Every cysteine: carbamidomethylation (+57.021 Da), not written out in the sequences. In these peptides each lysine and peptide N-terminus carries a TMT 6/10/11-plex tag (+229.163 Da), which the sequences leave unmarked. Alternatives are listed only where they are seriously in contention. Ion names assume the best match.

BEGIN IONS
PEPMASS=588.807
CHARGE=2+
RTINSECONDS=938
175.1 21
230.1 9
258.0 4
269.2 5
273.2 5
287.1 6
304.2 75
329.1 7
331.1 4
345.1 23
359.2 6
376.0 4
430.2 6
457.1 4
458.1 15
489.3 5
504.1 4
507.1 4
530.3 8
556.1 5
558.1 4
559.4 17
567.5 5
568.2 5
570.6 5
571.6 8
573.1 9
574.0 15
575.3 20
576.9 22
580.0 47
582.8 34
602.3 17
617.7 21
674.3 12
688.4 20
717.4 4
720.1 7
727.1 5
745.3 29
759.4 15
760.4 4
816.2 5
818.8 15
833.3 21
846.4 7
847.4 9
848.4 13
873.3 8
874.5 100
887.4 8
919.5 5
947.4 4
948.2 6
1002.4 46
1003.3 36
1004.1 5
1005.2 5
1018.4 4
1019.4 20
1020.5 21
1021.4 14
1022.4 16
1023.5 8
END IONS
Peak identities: 175.1: y1, 489.3: y5, 602.3: y6, 359.2: b1, 575.3: b3, 688.4: b4, 759.4: b5, 887.4: b7, 1002.4: b8, 580.0: precursor-H2O^2+, 760.4: b5 isotope, 1003.3: b8 isotope
Call: ESELAGADR (prob. 0.99)
Modifications: only the fixed ones | Formula: C45[13C]4H82N13[15N]O19 | Bonds covered: 6 of 8 | Protein match: Proenkephalin-B (Pdyn, O35417) | Position in protein: 133-141 | Observed mass: 1175.599 Da | Order not fixed by the main ion series: S2-E3, G6-A7

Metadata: Organisms in this study: Homo sapiens and Mus musculus. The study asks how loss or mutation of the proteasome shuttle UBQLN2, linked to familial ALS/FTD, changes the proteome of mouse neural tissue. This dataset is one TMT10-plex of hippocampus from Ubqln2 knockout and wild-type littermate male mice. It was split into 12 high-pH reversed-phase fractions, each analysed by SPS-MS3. Sample details: material: hippocampus; tmt channels: Ubqln2 knockout and wild type littermates mixed; method: TMT10-plex SPS-MS3, Orbitrap Fusion; fraction: 4. Digestion enzyme: trypsin. MS2 fragmentation method: CID. Expect fragment mass errors of up to 0.5 m/z.